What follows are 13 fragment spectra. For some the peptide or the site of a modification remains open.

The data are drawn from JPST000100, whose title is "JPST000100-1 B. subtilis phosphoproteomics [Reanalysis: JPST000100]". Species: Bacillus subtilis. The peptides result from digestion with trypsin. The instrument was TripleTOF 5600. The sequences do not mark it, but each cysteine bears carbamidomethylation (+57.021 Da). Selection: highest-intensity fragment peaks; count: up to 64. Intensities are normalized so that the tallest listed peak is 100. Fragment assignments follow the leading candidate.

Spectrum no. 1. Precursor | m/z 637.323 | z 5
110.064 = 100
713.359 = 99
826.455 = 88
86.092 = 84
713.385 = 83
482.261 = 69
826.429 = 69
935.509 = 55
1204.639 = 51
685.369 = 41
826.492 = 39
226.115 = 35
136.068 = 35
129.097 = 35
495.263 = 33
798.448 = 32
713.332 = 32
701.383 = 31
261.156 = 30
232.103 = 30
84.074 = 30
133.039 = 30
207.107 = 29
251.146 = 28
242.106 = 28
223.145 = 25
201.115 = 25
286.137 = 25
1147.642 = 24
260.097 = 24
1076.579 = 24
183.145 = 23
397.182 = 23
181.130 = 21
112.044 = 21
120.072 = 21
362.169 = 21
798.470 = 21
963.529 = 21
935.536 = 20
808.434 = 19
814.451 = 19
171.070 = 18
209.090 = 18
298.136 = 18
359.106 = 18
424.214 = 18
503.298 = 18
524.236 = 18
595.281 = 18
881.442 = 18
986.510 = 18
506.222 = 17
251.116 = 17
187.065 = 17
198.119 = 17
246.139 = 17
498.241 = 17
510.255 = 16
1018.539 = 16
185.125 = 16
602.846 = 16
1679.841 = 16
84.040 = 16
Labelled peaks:
  261.16 y2
  424.21 y3
  495.26 y4
  881.44 y8
  1018.54 y27(3+)
  713.36 b6
  826.46 b7
  482.26 b8(2+)
  1076.58 b9
  1147.64 b10
  1204.64 b11
  1679.84 b15
  397.18 b3-17
  808.43 b7-18
  685.37 a6
  798.45 a7
  510.26 internal-CVLH
Interpretation: ERQIGELHLAGVCTDICVLHTAVDAYNK (confidence 0.90)
Intensity explained: 31%
Species: Bacillus subtilis

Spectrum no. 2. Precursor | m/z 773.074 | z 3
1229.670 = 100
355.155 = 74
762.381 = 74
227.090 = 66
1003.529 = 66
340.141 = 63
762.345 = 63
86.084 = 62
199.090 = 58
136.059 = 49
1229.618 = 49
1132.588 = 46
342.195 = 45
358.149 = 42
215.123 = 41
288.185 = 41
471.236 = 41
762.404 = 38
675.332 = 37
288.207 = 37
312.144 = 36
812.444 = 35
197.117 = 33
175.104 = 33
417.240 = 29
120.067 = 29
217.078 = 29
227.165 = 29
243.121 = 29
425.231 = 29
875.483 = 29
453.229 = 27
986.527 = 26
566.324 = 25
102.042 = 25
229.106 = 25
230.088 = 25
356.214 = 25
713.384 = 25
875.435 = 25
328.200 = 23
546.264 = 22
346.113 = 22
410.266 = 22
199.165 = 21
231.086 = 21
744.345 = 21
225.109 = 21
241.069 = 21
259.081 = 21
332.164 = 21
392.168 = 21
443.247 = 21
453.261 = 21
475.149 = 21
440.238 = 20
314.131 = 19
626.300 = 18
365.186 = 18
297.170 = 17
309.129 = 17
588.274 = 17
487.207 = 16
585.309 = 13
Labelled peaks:
  288.21 y2
  417.24 y3
  675.33 y5
  875.44 y7
  1229.62 y10
  471.24 b4
  713.38 b6
  812.44 b7
  744.35 y6-18
  453.23 b4-18
  566.32 b5-18
Interpretation: ELDILEVYLPEQLSEEELR (confidence 0.90)
Intensity explained: 16%
Species: Bacillus subtilis

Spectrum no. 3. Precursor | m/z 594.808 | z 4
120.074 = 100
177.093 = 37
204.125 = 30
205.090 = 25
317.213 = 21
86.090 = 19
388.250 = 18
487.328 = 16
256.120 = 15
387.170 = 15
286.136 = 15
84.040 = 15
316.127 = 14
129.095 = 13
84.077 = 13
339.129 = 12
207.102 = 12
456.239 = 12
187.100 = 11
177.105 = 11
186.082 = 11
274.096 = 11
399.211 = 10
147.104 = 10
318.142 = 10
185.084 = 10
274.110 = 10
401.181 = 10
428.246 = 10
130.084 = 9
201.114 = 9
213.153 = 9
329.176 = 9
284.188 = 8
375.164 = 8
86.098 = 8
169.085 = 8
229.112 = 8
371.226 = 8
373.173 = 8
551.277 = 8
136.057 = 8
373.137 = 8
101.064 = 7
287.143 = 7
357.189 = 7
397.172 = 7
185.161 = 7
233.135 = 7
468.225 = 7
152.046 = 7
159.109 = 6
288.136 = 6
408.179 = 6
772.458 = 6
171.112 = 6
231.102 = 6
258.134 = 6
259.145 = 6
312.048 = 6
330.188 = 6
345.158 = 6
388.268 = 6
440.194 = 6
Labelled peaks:
  317.21 y3
  388.25 y4
  487.33 y5
  772.46 y8
  130.08 y1-17
  371.23 y4-17
  428.25 y9-18(2+)
  345.16 b4-18
  177.11 a2
  86.10 L/I immonium
Interpretation: GFASSVQGFVSSFTTTGDIVAIGK (confidence 0.60)

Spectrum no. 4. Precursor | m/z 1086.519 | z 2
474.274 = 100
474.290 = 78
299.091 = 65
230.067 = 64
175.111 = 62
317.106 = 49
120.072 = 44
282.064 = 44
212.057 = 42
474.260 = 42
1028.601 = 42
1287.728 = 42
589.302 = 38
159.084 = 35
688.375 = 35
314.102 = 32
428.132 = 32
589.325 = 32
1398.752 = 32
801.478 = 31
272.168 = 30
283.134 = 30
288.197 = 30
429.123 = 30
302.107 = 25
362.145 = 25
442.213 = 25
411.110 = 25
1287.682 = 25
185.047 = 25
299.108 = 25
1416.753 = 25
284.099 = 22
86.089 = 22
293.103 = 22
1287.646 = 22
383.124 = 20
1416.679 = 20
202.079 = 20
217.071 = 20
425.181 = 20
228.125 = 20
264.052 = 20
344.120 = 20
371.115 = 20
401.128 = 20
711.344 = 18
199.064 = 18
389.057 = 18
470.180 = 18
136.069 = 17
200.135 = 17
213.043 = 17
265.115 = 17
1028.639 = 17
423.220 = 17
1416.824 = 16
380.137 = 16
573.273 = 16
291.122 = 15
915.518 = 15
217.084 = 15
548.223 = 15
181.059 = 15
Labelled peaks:
  474.29 y3
  589.30 y4
  688.38 y5
  801.48 y6
  915.52 y7
  1028.60 y8
  1287.68 y11
  1416.75 y12
  317.11 b3
  429.12 b4-17
  202.08 a2
Interpretation: DNSEYFEGSDLNLVDWLR (confidence 0.90)
Intensity explained: 21%
Species: Bacillus subtilis

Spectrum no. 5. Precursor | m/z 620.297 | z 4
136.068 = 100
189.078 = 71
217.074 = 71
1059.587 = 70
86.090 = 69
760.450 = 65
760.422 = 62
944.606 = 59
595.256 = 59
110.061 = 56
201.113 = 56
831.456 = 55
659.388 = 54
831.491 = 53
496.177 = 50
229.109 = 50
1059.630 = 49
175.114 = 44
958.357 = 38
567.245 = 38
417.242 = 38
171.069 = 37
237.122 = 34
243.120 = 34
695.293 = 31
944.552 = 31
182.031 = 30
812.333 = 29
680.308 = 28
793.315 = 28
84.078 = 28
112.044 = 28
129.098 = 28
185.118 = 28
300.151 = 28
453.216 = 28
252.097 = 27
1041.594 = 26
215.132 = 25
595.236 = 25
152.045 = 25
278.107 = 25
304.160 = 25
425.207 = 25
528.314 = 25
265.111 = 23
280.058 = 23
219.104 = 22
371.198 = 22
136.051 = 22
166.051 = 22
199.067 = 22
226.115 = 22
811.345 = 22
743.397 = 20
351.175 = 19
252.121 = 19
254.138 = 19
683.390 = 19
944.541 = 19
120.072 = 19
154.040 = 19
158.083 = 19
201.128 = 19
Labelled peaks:
  304.16 y2
  417.24 y3
  659.39 y5
  760.42 y6
  831.46 y7
  944.55 y8
  1059.59 y9
  453.22 b4
  567.25 b5
  958.36 b8
  528.31 y4-17
  743.40 y6-17
  199.07 b2-18
  793.32 b7-18
  351.18 internal-VHN
  496.18 internal-HNED
Interpretation: SEVHNEDM(ox)YNAIDLATNKLER (confidence 0.99)
Intensity explained: 27%
Species: Bacillus subtilis

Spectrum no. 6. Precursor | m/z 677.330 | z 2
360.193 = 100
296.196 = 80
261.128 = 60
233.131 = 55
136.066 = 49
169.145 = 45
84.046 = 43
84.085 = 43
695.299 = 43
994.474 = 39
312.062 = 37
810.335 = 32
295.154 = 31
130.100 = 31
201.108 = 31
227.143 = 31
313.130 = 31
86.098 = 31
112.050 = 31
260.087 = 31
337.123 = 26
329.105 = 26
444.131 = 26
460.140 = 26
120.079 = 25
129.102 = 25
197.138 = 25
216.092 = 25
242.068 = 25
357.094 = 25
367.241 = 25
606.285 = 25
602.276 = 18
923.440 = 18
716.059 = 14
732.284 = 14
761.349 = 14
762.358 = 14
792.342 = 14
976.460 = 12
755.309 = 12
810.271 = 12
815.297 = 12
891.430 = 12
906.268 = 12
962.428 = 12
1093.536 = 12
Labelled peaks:
  695.30 y7
  810.34 y8
  994.47 y10
  1093.54 y11
  261.13 b2
  360.19 b3
  129.10 y1-18
  976.46 y10-18
  296.20 b3-64
  233.13 a2
  260.09 internal-DGS
  86.10 L/I immonium
Interpretation: M(ox)LVAIDGSDMSAK (confidence 0.90)
Intensity explained: 38%
Species: Bacillus subtilis

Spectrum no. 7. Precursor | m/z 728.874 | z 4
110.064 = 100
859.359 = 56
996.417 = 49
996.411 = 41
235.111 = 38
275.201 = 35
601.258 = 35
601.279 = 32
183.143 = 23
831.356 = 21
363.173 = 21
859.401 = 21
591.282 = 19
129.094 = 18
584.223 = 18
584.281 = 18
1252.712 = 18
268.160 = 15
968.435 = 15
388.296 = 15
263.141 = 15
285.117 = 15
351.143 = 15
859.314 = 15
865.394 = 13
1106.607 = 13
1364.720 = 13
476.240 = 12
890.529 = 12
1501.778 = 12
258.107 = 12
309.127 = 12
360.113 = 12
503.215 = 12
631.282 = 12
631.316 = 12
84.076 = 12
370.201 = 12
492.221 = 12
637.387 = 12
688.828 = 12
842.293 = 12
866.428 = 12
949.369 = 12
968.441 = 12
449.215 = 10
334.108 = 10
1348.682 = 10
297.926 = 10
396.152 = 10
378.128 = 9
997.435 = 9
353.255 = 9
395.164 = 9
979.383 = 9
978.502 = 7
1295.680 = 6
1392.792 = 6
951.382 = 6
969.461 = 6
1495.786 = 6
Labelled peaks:
  388.30 y3
  890.53 y7
  1252.71 y10
  601.28 b5
  859.36 b7
  996.41 b8
  688.83 b12(2+)
  235.11 b4-17(2+)
  979.38 b8-17
  492.22 internal-PHQE
Interpretation: NNRTDEEHPLGIFHPHQEVHHIKK (confidence 0.90)
Intensity explained: 23%
Species: Bacillus subtilis

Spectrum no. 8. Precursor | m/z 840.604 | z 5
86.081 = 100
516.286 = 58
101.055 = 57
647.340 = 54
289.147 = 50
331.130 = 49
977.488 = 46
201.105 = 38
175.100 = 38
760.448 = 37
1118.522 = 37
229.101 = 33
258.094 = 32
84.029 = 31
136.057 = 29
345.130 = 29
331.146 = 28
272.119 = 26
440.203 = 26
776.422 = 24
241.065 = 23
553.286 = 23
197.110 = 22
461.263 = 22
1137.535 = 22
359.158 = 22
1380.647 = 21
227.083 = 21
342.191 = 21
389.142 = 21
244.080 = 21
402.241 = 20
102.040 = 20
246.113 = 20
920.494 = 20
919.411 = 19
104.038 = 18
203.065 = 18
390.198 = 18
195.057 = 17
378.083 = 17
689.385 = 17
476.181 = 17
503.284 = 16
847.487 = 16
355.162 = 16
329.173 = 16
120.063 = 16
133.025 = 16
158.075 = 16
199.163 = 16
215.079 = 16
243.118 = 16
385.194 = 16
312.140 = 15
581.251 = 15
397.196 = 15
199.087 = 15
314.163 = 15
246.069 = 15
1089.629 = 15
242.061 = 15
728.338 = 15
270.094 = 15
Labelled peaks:
  402.24 y4
  516.29 y5
  647.34 y6
  977.49 y9
  331.15 b3
  919.41 b8
Interpretation: MAQISEQMVDEKVECVEETGAEVLIGADCGCLMNIGGR (confidence 0.60)

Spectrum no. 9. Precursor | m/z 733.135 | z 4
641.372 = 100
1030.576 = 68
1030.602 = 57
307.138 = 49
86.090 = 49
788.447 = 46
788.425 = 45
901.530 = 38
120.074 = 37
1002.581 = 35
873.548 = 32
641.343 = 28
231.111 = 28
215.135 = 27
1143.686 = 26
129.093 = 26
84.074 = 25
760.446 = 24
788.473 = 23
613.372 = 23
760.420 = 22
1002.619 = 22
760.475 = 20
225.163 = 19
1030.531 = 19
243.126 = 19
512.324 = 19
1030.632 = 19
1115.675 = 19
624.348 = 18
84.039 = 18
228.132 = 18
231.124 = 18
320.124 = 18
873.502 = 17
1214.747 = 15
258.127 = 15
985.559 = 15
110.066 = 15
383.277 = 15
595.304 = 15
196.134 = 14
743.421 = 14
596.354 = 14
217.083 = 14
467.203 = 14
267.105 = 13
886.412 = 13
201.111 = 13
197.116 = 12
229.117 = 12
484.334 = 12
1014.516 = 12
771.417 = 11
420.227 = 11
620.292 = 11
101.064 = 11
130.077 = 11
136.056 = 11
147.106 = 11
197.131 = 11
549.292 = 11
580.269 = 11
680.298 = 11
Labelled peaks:
  307.14 y2
  420.23 y3
  886.41 y7
  1014.52 y8
  383.28 b3
  512.32 b4
  641.37 b5
  788.43 b6
  901.53 b7
  1030.58 b8
  624.35 b5-17
  771.42 b6-17
  613.37 a5
Interpretation: RLLEEFLELVQIDSETKHEAEICK (confidence 0.90)
Intensity explained: 29%
Species: Bacillus subtilis

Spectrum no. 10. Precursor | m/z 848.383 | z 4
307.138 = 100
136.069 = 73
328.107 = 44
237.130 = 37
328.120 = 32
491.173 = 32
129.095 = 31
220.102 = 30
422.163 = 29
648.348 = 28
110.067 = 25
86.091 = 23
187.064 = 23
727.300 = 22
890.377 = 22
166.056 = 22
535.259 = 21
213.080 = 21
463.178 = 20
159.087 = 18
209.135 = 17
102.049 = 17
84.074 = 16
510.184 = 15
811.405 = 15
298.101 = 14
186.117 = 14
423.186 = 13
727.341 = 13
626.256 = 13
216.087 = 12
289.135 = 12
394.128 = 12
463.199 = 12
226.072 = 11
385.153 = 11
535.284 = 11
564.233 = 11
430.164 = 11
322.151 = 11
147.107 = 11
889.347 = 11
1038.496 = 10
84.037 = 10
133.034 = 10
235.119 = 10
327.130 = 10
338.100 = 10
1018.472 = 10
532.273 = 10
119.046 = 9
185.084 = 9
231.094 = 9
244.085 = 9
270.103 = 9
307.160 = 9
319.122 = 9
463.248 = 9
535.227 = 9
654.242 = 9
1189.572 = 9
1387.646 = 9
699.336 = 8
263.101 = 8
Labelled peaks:
  307.14 y2
  422.16 y3
  535.26 y4
  648.35 y5
  811.41 y6
  564.23 b5
  727.30 b6
  890.38 b7
  110.07 b2-18(2+)
  491.17 internal-PDDY
  510.18 internal-CWY
  654.24 internal-PDDYY
Interpretation: VHPDDYYAGENEEGELGKTECWYIIDCK (confidence 0.90)
Intensity explained: 29%
Species: Bacillus subtilis

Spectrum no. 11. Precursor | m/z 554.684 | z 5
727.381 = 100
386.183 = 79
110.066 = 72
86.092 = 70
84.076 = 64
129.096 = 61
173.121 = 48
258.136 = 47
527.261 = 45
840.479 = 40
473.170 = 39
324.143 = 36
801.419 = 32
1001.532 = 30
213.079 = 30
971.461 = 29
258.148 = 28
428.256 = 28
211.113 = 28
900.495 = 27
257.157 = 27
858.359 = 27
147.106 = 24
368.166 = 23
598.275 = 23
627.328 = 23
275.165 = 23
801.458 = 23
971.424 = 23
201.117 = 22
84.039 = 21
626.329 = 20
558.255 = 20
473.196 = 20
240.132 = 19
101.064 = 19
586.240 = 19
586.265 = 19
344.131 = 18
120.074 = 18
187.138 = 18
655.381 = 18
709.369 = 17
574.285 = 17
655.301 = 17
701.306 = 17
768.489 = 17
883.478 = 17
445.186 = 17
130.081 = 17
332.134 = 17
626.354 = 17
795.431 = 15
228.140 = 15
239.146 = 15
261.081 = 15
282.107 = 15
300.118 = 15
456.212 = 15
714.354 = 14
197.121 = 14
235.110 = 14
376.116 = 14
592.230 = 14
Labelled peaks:
  574.29 y5
  801.42 y7
  900.50 y8
  1001.53 y9
  386.18 b3
  858.36 b7
  971.42 b8
  258.15 y2-17
  883.48 y8-17
  368.17 b3-18
Interpretation: TFHPDMEIKVEDNVLTVARPSDQK (confidence 0.90)
Intensity explained: 17%
Species: Bacillus subtilis

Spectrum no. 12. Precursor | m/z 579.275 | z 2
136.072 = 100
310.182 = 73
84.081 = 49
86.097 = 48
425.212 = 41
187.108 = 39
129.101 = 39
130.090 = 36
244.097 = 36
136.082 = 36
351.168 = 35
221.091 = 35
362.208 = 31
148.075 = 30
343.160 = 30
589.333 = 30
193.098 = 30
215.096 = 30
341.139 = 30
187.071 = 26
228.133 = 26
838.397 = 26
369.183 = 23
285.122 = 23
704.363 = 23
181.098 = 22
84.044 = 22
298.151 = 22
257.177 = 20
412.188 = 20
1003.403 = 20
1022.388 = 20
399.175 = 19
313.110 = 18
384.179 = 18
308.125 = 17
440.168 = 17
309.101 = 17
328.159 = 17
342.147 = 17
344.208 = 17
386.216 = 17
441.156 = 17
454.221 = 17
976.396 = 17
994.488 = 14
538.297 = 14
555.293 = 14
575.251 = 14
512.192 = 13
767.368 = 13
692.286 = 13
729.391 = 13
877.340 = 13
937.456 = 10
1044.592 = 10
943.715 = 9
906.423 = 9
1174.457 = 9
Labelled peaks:
  310.18 y2
  538.30 y4
  767.37 y6
  384.18 y6(2+)
  838.40 y7
  937.46 y8
  994.49 y9
  221.09 b2
  129.10 y1-18
  193.10 a2
  84.08 K-17 immonium
  86.10 L/I immonium
Interpretation: YGVADNIDYK (confidence 0.99)
Intensity explained: 25%
Species: Bacillus subtilis

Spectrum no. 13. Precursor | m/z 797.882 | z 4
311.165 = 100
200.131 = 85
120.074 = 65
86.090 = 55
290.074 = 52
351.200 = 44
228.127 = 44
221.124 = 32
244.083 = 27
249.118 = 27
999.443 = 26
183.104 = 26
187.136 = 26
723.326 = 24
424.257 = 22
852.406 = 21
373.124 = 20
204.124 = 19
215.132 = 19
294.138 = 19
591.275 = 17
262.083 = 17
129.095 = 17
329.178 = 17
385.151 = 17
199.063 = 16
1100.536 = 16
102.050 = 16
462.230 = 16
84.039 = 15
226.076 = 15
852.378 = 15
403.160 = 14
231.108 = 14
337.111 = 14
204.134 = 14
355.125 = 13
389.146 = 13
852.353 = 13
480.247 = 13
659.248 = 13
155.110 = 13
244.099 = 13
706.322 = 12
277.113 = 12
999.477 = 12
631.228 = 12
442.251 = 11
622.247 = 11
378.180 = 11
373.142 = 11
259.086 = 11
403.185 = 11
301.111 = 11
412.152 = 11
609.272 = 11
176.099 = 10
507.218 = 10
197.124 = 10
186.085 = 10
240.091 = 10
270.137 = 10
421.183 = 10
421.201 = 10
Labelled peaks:
  204.13 y2
  351.20 y3
  480.25 y4
  723.33 y6
  852.38 y7
  999.44 y8
  329.18 b3
  462.23 y4-18
  591.28 y5-18
  424.26 b4-18
Interpretation: NITIVDDQGNEQLCEVLFTFENEEFGK (confidence 0.90)
Intensity explained: 16%
Species: Bacillus subtilis